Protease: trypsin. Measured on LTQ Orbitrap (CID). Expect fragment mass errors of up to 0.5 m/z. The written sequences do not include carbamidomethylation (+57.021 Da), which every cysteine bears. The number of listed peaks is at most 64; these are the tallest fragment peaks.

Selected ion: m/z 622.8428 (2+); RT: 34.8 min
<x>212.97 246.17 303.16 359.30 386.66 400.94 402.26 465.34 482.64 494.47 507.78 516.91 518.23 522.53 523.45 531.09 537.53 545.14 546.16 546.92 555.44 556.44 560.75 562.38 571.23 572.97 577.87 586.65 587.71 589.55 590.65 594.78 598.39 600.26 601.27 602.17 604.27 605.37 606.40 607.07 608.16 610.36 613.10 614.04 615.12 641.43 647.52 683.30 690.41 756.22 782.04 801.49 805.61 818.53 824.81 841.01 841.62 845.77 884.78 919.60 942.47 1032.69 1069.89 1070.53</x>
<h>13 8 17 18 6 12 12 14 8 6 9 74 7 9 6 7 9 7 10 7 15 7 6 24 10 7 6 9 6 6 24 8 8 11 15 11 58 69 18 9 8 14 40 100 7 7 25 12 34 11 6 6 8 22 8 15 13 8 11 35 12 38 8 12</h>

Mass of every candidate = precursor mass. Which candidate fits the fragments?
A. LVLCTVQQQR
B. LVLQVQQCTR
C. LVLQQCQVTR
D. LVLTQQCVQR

LVLTQQCVQR (D). Matched b and y ions stand at 8 for A, 5 for B, 5 for C and 13 for D.

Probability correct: 0.99
Fragment ions: 303.16 y2, 402.26 y3, 562.38 y4, 690.41 y5, 818.53 y6, 919.60 y7, 1032.69 y8, 516.91 y8++, 555.44 b5, 683.30 b6, 942.47 b8, 1070.53 b9, 801.49 y6-NH3, 537.53 b5-H2O, 614.04 precursor-H2O++, 556.44 b5 M+1